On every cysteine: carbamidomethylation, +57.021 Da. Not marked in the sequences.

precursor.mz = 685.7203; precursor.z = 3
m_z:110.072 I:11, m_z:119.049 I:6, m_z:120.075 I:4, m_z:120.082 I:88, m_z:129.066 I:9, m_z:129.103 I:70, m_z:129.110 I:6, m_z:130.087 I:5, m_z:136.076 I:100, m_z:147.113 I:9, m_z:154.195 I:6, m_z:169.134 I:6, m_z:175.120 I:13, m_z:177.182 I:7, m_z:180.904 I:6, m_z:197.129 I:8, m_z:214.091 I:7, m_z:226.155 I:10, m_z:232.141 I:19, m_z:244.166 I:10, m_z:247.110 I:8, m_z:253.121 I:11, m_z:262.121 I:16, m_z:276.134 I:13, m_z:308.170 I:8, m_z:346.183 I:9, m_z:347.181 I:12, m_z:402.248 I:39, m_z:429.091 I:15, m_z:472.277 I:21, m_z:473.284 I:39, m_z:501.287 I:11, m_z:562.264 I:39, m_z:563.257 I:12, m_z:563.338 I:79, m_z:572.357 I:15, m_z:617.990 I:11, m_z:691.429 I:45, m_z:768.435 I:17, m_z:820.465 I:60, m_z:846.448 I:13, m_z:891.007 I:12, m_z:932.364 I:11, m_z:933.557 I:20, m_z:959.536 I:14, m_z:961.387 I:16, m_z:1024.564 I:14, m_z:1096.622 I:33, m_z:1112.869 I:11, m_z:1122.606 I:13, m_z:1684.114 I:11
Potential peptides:
  GAFNSKQLLYLEKYRPK	very high
PTMs: none; Calculated mass: 2054.1313 Da; Error: +3.8 ppm; Share of listed intensity explained: 58%; Bond coverage: 10 of 16; Precursor neutral mass: 2054.139 Da; Stretches of unproven order: G1-A2, N4-L8, Y14-R15
Identified fragments: 136.076 = immonium Y; 120.082 = immonium F; 563.338 = y4; 129.103 = y1-H2O; 820.465 = y6; 691.429 = y5; 1096.622 = y8; 933.557 = y7; 262.121 = internal FN; 959.536 = b9; 276.134 = b3; 1122.606 = b10; 846.448 = b8; 226.155 = y2-H2O; 244.166 = y2; 147.113 = y1; 129.066 = b2; 130.087 = y1-NH3

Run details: Sample: Homo sapiens. The protease used was trypsin. Fragmentation was done with HCD.